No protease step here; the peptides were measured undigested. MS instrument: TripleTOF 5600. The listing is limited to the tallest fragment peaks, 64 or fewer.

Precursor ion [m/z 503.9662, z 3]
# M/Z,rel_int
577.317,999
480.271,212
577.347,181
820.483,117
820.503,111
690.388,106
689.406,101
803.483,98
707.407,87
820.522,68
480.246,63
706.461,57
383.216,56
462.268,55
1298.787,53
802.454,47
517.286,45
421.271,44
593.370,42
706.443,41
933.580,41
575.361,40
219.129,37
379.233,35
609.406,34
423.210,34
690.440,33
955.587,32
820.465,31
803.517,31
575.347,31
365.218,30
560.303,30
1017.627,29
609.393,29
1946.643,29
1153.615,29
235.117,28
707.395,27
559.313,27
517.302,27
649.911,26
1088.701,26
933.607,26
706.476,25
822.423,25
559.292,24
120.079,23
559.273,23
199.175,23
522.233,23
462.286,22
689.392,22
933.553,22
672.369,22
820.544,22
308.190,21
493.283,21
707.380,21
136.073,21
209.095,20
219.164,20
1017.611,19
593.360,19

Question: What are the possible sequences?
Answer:
- NPPLATILIPPHAR | 99%

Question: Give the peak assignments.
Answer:
235.117	internal PH
379.233	internal PPLA
383.216	y3
480.271	y4
493.283	b5
560.303	y5-NH3
577.317	y5
593.370	internal PPLATI
609.393	internal PLATIL
649.911	y12 2+
689.392	b7-H2O
689.406	y13-H2O 2+
690.388	y6
707.407	b7
802.454	b8-H2O
803.483	y7
820.483	b8
933.580	b9
1017.627	y9
1298.787	y12

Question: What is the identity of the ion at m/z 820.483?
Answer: For m/z 820.483, the assignment is b8: the first 8 residues (NPPLATIL), charge 1+.

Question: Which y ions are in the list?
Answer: y3, y4, y5, y6, y7, y9 and y12.

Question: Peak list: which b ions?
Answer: b5, b7, b8 and b9.

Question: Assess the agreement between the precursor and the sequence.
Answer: Since the calculated m/z is 503.9682, the error works out to -3.9 ppm.